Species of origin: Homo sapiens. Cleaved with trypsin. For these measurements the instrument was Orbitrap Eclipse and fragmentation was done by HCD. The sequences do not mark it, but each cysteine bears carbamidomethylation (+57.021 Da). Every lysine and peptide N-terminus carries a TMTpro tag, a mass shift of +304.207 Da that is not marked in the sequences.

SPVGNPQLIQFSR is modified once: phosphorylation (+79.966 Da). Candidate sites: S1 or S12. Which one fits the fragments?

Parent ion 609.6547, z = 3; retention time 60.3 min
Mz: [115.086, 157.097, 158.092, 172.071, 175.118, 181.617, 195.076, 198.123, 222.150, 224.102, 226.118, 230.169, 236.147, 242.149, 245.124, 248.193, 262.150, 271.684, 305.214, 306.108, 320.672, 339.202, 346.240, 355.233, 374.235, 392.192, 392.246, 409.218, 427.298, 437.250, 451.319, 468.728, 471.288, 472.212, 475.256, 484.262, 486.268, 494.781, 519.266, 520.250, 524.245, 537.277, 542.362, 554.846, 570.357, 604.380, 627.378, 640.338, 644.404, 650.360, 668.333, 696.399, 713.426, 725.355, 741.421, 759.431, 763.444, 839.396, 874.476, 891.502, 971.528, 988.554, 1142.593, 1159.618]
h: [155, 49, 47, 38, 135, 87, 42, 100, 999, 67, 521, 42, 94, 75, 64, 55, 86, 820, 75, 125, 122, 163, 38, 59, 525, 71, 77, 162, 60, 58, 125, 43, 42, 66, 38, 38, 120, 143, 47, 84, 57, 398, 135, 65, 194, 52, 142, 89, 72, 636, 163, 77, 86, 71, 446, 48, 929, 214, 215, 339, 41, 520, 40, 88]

site: S1 | peptide: S(+79.97)PVGNPQLIQFSR. Compatible with y5 at 650.360, y6 at 763.444 and y8 at 988.554: S1. Not compatible: S12.

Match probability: 99%
Peak assignments: [(763.444, "y6"), (650.360, "y5"), (226.118, "internal PQ"), (988.554, "y8"), (741.421, "b5-H3PO4"), (537.277, "y4"), (891.502, "y7"), (874.476, "y7-NH3"), (839.396, "b5"), (570.357, "b3-H3PO4"), (668.333, "b3"), (339.202, "internal PQL"), (409.218, "y3"), (494.781, "y8^2"), (627.378, "b4-H3PO4"), (175.118, "y1"), (486.268, "y8-NH3^2"), (198.123, "internal PQ-CO"), (640.338, "a3"), (1159.618, "y10"), (262.150, "y2"), (520.250, "y4-NH3"), (305.214, "whole tag"), (242.149, "internal QL"), (725.355, "b4"), (392.192, "y3-NH3"), (472.212, "b1"), (245.124, "y2-NH3"), (355.233, "internal QLI"), (437.250, "y7-H2O^2"), (157.097, "internal VG"), (519.266, "y4-H2O"), (158.092, "y1-NH3"), (471.288, "b2-H3PO4"), (971.528, "y8-NH3"), (1142.593, "y10-NH3"), (172.071, "internal GN")]